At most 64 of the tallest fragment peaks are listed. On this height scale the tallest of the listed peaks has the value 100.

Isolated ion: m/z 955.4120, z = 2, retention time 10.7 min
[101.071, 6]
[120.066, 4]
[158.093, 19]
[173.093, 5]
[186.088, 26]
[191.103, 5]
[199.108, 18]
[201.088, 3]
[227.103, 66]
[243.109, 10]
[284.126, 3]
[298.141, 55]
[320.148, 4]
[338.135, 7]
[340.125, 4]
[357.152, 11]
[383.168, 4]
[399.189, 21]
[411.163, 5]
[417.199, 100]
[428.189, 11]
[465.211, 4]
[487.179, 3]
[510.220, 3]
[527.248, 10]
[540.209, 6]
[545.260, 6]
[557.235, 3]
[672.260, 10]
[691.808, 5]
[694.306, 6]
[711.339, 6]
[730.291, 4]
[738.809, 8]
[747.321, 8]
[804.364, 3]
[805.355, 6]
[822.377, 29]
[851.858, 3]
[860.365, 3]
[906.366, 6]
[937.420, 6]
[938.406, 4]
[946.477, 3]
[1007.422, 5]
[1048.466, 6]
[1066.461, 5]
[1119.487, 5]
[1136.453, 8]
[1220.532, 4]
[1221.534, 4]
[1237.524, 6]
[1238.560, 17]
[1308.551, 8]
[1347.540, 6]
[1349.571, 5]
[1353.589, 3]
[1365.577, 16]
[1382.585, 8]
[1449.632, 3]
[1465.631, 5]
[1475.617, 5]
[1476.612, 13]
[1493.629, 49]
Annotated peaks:
120.066,y1
191.103,y2
320.148,y3
417.199,y4
545.260,y5
1238.560,y11
1353.589,y12
186.088,b2
243.109,b3
357.152,b4
428.189,b5
557.235,b6
672.260,b7
906.366,b9
1007.422,b10
1136.453,b11
1237.524,b12
1365.577,b13
1493.629,b14
747.321,b14++
860.365,b16++
173.093,y2-H2O
399.189,y4-H2O
527.248,y5-H2O
1220.532,y11-H2O
1221.534,y11-NH3
1465.631,y13-NH3
340.125,b4-NH3
411.163,b5-NH3
540.209,b6-NH3
1347.540,b13-H2O
1475.617,b14-H2O
1476.612,b14-NH3
738.809,b14-NH3++
851.858,b16-NH3++
158.093,a2
199.108,internal PE-CO
201.088,internal AE
227.103,internal PE
298.141,internal PEA
465.211,internal PHTE
101.071,immonium Q
Candidate: NAGNAEDPHTETQQPEAT
Posterior probability: 0.99
Competing matches: none found
Modifications: none | Formula: C76H116N24O34 | Calculated monoisotopic mass: 1908.8086 Da | Mass error: +0.5 ppm | Share of listed intensity explained: 81% | Backbone bonds with an ion: 15 of 17 | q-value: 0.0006 | Species: Homo sapiens | Neutral mass: 1908.809 Da

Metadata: The sample was obtained from Homo sapiens. Recorded for this sample: strain: HEK293; material: cells; genotype: BAG3-FLAG + CaMKIIδ(D-S)-Myc overexpression; extract: anti-FLAG immunoprecipitate, BAG3 gel band, trypsin digest. Proteins were cut into peptides with trypsin. The peptide ions were fragmented by HCD; the mass spectrometer was Q Exactive.